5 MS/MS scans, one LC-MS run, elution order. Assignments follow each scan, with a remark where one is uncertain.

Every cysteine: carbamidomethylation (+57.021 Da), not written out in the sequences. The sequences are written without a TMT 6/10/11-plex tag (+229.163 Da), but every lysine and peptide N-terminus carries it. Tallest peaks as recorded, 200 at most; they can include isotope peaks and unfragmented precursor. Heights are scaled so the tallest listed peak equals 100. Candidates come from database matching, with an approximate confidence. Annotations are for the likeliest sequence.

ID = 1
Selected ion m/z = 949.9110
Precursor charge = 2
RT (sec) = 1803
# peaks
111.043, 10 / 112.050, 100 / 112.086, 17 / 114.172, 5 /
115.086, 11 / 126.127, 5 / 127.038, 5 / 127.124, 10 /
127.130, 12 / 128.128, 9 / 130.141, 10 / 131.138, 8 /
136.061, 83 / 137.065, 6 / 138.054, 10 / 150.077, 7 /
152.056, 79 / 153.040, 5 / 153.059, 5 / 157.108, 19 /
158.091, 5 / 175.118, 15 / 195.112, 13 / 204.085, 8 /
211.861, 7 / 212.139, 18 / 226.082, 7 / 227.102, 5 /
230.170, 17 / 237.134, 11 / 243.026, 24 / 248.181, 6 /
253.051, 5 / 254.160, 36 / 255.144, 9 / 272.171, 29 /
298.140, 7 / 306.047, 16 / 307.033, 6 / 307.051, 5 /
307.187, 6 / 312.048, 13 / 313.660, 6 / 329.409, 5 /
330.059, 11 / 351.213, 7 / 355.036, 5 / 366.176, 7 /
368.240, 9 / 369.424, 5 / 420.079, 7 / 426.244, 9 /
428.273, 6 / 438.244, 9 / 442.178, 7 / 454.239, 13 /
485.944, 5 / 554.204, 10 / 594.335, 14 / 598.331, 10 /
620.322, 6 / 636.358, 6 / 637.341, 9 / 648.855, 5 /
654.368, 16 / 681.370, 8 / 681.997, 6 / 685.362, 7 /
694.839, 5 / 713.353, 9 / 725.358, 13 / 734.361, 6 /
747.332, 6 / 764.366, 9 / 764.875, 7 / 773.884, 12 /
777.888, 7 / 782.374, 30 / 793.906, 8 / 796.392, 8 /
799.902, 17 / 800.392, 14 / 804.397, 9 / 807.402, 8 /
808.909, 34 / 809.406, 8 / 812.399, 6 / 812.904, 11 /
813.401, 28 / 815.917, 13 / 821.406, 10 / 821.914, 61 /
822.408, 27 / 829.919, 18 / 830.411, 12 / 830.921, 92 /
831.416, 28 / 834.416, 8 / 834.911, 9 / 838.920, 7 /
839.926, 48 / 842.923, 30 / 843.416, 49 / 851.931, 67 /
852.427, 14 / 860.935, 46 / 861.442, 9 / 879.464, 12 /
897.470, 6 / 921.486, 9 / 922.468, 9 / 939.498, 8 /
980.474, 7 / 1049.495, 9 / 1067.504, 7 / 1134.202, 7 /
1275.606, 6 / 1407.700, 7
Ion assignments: no assignments
Best candidate: no peptide assigned
Precursor neutral mass: 1897.807 Da

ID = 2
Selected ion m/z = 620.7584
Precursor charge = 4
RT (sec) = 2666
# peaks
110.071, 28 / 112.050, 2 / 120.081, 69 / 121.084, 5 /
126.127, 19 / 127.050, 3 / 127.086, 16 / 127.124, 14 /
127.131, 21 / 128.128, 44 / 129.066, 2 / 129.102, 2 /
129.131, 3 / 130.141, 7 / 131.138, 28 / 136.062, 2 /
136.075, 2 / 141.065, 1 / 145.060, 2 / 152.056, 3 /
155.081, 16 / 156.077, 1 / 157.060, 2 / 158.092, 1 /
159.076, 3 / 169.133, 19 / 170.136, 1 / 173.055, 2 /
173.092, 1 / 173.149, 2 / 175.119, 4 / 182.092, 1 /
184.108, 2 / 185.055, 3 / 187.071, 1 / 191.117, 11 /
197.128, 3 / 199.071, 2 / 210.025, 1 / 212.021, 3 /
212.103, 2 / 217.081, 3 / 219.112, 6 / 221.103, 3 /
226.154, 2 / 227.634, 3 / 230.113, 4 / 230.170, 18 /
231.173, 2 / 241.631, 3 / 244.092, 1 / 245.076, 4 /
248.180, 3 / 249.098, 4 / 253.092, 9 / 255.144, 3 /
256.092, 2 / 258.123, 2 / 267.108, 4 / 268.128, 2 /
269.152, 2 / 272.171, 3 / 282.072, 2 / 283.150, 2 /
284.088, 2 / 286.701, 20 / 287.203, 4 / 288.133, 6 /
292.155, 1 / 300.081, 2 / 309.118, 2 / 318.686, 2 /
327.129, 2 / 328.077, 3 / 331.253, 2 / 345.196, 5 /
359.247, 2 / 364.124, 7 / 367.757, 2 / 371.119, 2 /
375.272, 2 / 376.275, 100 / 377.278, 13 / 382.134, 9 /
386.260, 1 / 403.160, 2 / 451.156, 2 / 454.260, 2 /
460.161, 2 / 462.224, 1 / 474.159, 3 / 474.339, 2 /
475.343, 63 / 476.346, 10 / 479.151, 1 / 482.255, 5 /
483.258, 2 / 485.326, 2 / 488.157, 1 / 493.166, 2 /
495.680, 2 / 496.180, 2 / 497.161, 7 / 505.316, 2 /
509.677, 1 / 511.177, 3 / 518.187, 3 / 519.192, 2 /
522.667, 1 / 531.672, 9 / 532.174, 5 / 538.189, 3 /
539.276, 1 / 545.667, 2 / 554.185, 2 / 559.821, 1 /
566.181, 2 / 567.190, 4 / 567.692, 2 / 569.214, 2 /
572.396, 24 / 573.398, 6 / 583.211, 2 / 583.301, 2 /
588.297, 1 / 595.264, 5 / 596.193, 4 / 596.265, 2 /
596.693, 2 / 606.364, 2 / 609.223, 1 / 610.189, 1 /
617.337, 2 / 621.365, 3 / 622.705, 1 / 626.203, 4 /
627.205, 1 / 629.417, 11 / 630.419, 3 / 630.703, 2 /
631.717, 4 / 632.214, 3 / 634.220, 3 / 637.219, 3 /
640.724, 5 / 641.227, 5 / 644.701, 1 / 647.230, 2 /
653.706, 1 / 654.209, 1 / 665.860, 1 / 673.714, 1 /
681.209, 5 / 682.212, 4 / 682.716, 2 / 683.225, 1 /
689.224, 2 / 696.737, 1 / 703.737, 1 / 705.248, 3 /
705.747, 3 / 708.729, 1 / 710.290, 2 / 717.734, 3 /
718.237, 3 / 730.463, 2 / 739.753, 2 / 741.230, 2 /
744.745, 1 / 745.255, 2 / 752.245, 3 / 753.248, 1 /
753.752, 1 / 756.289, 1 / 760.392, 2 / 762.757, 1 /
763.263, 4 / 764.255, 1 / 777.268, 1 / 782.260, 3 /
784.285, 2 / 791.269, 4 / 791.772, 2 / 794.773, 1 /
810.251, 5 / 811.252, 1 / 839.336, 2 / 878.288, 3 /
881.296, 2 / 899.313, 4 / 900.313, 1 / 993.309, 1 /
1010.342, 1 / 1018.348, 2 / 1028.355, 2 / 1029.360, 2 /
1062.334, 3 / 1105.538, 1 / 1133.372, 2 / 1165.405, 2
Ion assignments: no assignments
Best candidate: no reliable match
Precursor neutral mass: 2479.004 Da

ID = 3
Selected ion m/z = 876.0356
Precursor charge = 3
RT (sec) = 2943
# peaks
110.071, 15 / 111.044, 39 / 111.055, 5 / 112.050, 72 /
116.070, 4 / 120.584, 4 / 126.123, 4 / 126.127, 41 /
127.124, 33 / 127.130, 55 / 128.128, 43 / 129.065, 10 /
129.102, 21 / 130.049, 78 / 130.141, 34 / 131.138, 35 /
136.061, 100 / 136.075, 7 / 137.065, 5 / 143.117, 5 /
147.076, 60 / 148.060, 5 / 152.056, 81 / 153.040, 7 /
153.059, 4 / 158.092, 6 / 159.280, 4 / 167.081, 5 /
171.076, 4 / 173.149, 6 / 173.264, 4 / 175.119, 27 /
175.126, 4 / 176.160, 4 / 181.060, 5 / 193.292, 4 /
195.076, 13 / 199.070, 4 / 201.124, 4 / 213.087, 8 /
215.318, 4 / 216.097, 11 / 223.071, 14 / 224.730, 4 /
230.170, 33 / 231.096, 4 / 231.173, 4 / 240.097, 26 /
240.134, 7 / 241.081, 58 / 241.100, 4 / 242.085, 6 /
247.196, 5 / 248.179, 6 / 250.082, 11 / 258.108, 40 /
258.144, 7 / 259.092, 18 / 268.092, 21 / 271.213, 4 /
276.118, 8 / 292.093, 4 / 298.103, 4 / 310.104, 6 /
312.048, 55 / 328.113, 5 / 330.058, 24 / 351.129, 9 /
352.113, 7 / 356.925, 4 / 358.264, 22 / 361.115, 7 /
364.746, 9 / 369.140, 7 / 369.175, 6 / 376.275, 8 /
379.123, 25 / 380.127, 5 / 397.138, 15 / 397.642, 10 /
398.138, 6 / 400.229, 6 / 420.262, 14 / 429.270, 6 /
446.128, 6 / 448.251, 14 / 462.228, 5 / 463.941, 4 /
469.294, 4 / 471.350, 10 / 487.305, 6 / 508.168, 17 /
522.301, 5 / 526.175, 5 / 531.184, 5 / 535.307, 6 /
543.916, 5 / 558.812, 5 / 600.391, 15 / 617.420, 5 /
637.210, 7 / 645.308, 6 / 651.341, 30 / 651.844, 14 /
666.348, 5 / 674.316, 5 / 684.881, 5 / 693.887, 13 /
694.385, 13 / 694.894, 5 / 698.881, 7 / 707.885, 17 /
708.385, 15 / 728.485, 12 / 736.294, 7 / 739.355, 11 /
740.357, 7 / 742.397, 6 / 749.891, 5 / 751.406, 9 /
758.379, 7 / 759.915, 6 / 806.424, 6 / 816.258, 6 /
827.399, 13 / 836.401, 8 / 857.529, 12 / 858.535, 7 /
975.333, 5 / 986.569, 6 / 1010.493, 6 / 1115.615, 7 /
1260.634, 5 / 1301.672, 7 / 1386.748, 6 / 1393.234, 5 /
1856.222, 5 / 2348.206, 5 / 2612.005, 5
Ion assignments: no assignments
Best candidate: unassigned
Precursor neutral mass: 2625.085 Da

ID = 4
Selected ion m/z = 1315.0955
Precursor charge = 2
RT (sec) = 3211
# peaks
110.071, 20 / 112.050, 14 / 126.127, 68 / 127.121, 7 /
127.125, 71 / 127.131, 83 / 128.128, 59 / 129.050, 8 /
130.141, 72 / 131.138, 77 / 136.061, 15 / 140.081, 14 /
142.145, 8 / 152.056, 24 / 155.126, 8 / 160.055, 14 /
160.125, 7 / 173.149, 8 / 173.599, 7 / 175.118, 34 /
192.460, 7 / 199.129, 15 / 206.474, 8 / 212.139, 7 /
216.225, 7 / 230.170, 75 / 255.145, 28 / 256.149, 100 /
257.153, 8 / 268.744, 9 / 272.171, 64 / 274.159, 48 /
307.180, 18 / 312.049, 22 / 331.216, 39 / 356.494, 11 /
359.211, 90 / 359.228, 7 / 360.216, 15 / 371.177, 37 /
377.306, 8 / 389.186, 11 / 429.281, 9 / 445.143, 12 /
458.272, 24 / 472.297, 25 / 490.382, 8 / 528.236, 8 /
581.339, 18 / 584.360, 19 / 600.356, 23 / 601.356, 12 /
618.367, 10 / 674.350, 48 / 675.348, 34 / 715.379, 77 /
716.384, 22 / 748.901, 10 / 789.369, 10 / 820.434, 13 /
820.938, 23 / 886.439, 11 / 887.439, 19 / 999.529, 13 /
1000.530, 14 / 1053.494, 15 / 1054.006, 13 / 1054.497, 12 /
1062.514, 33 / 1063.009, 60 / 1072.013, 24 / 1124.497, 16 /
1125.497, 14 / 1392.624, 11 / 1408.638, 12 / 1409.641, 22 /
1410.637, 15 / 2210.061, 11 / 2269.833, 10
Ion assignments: no assignments
Best candidate: no confident match
Precursor neutral mass: 2628.176 Da

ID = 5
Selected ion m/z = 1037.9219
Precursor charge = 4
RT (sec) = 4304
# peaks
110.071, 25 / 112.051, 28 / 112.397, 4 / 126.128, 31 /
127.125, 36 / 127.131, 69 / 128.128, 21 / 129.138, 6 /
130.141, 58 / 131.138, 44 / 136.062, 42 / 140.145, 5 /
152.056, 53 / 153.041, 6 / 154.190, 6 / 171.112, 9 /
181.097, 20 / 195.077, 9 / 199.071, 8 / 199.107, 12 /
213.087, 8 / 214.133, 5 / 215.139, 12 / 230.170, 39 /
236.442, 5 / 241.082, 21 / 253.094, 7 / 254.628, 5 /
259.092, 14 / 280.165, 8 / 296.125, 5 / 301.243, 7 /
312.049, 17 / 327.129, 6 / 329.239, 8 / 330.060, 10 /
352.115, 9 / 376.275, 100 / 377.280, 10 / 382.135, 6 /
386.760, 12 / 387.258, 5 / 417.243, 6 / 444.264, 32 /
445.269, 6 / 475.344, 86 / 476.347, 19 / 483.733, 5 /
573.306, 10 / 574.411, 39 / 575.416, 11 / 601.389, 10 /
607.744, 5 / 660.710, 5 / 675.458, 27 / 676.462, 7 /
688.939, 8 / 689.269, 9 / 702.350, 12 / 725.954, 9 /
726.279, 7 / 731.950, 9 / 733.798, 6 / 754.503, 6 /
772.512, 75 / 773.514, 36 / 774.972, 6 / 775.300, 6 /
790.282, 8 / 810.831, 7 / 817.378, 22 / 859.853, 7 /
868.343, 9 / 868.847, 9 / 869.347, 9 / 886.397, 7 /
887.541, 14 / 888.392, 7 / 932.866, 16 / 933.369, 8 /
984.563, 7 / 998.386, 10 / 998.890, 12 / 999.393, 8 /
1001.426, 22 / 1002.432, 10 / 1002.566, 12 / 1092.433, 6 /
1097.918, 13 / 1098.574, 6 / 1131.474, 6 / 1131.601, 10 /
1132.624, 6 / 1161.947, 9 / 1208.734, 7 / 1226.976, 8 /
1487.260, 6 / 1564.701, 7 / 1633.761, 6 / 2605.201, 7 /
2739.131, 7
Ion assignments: 376.28 (y1), 475.34 (y2), 574.41 (y3), 675.46 (y4), 772.51 (y5), 386.76 (y5^2), 887.54 (y6), 1002.57 (y7), 1131.60 (y8), 329.24 (b1), 444.26 (b2), 573.31 (b3), 702.35 (b4), 817.38 (b5), 754.50 (y5-H2O), 984.56 (y7-H2O), 886.40 (b6-H3PO4), 1001.43 (b7-H3PO4), 810.83 (b12-H3PO4^2), 868.34 (b13-H3PO4^2), 932.87 (b14-H3PO4^2), 998.39 (b15-H3PO4^2), 301.24 (a1), 171.11 (internal PT-CO), 181.10 (internal PT-H2O), 199.11 (internal PT), 213.09 (internal DP), 241.08 (internal EE-H2O), 253.09 (internal HD), 259.09 (internal EE), 382.14 (internal HDE), 110.07 (imm H), 230.17 (whole tag), 126.13 (tag reporter), 127.13 (tag reporter), 127.13 (tag reporter), 128.13 (tag reporter), 129.14 (tag reporter), 130.14 (tag reporter), 131.14 (tag reporter), 377.28 (y1 isotope), 387.26 (y5^2 isotope), 445.27 (b2 isotope), 476.35 (y2 isotope), 575.42 (y3 isotope), 676.46 (y4 isotope), 773.51 (y5 isotope), 868.85 (b13-H3PO4^2 isotope), 869.35 (b13-H3PO4^2 2nd isotope), 933.37 (b14-H3PO4^2 isotope), 998.89 (b15-H3PO4^2 isotope), 999.39 (b15-H3PO4^2 2nd isotope), 1002.43 (b7-H3PO4 isotope)
Best candidate: VDEEDS(ph)DEESHHDEMS(ph)EQEEELEDDPTVVK
P(correct): 85%
Lower-ranked matches: VDEEDSDEES(ph)HHDEMS(ph)EQEEELEDDPTVVK, probability 10%
These differ only in where the modification sits.
Modified residues: phosphorylation on S6 and phosphorylation on S16
Protein's organism: Homo sapiens
Precursor neutral mass: 4147.658 Da

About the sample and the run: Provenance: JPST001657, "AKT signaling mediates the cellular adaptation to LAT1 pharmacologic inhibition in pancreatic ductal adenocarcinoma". The sample was prepared from Homo sapiens. Proteolytic enzyme: trypsin. Tandem mass spectra were obtained on Q Exactive.